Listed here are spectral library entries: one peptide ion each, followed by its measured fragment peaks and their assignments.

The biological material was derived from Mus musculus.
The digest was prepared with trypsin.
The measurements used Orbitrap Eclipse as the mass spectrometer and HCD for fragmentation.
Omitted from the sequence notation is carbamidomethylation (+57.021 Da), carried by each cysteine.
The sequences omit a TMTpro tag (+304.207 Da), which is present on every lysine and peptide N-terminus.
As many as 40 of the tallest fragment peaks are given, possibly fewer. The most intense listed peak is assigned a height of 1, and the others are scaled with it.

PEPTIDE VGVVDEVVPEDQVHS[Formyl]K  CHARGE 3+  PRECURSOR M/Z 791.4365
m=110.07 h=0.836 [imm. H],
m=136.08 h=0.453,
m=175.12 h=0.448,
m=181.60 h=0.807,
m=183.11 h=0.145,
m=199.11 h=0.252 [internal PE-CO],
m=215.10 h=0.212 [internal VD],
m=227.10 h=0.262 [internal PE],
m=229.13 h=0.141,
m=230.17 h=0.624,
m=233.18 h=0.435,
m=245.08 h=0.323 [internal DE],
m=305.21 h=0.764 [intact tag],
m=323.22 h=0.238,
m=342.13 h=0.303 [internal PED],
m=352.21 h=0.181 [y3++],
m=359.16 h=0.204,
m=376.25 h=0.173,
m=376.29 h=0.301 [a1],
m=388.29 h=0.207,
m=404.28 h=0.705 [b1],
m=418.30 h=0.252,
m=451.32 h=0.672 [y1],
m=461.30 h=0.678 [b2],
m=470.19 h=0.365 [internal PEDQ],
m=508.34 h=0.232,
m=532.38 h=0.188 [a3],
m=548.34 h=0.188 [y2-H2O],
m=560.37 h=0.921 [b3],
m=566.35 h=0.496 [y2],
m=596.24 h=0.144,
m=606.22 h=0.190,
m=659.44 h=0.386 [b4],
m=703.40 h=0.460 [y3],
m=759.94 h=0.140,
m=774.47 h=0.984 [b5],
m=903.51 h=1.000 [b6],
m=913.51 h=0.216 [y5-NH3],
m=1002.58 h=0.337 [b7],
m=1357.73 h=0.148
P(correct): 90%